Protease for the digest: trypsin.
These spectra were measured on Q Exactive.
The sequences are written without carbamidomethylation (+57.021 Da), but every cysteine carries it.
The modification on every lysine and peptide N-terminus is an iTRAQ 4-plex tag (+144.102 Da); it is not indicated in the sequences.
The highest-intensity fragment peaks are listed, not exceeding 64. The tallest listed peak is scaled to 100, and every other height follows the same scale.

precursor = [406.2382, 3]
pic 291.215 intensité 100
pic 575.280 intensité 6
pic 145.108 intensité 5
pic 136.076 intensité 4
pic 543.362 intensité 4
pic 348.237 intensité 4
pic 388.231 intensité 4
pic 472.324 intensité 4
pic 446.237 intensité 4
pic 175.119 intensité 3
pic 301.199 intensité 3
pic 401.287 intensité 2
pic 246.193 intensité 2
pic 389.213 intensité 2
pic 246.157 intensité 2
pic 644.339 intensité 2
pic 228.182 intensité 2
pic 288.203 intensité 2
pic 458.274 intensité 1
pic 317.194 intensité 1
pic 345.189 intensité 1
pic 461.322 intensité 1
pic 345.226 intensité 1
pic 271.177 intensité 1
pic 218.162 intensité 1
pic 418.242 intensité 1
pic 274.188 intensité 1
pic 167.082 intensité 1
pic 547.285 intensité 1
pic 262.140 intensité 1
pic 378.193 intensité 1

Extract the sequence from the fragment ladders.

The neutral mass calculated from the precursor m/z 406.2382 and charge 3+ is 1215.693 Da.

y series, C-terminal end first, starting from the mass of water plus a proton (19.018):
y1 175.119: +156.101 = R
y2 288.203: +113.084 = L/I
y3 401.287: +113.084 = L/I
y4 472.324: +71.037 = A
y5 543.362: +71.038 = A
Remainder from the last y ion to MH+: 673.34 = a gap, left open

b series, N-terminal end first, starting from the mass of a proton (1.007):
b1 246.157: +245.150 = T with the terminal +144.10
b2 317.194: +71.037 = A
b3 446.237: +129.043 = E
b4 575.280: +129.043 = E

From b 575.280, y 543.362 and the neutral mass: 99.07 = V

The matching sequence is TAEEVAALIR, which has a calculated mass of 1215.694 Da. These steps cannot tell L from I.

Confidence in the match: 99%
Peak assignments: 175.119 is y1 +R, 288.203 is y2 +I, 401.287 is y3 +L, 472.324 is y4 +A, 543.362 is y5 +A, 246.157 is b1 +T, 317.194 is b2 +A, 446.237 is b3 +E, 575.280 is b4 +E, 271.177 is y2-NH3, 218.162 is a1, 418.242 is a3, 547.285 is a4, 145.108 is intact tag